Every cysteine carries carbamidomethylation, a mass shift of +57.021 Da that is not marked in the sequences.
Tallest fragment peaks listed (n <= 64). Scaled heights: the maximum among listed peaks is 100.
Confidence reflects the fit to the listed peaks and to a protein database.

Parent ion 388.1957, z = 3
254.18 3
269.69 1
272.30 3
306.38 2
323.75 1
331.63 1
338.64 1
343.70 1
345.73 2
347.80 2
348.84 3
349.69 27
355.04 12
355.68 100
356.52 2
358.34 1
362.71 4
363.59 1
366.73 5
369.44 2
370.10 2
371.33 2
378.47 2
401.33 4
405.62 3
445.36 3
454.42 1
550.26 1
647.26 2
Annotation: {"b3 +VRD": 371.33, "y6-98^2": 347.80, "parent-98^3": 355.68}
Peptide: VRDSS[+79.9663]LHLR (confidence 55%); else VRDS[+79.9663]SLHLR (confidence 40%)
From protein: Inositol 1,4,5-trisphosphate-gated calcium channel ITPR2 (Itpr2, Q9Z329)
Location: 1852-1860
Observed mass: 1161.565 Da

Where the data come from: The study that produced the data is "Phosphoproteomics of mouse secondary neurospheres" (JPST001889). Organism: Mus musculus. Sample details: material: secondary neurospheres (neural stem cells). Enzymatic digestion was performed using trypsin. Instrument = LTQ Orbitrap. Fragment m/z values are accurate only to about 0.5.